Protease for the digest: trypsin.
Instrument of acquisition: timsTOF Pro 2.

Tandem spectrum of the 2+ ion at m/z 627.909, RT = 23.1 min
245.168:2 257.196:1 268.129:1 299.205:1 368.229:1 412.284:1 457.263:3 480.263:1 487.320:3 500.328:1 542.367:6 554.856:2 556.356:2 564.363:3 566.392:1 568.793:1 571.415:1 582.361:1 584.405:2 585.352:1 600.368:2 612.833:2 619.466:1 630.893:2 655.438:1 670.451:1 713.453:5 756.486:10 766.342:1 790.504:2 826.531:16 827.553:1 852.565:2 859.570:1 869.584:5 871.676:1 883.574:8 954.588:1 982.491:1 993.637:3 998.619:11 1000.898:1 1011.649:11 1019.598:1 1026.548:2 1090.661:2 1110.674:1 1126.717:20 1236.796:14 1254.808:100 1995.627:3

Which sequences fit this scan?
KKELTLLGKPK (0.99)

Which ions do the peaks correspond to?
{"y5": 542.367, "y6": 655.438, "y7": 756.486, "y8": 869.584, "y9": 998.619, "y10": 1126.717, "b2": 257.196, "b5": 600.368, "b6": 713.453, "b7": 826.531, "b9": 1011.649, "b10²⁺": 554.856, "y8-NH3": 852.565, "b3-H2O": 368.229, "b5-H2O": 582.361, "b9-H2O": 993.637, "precursor": 1254.808, "LGK internal": 299.205, "ELTL internal": 457.263}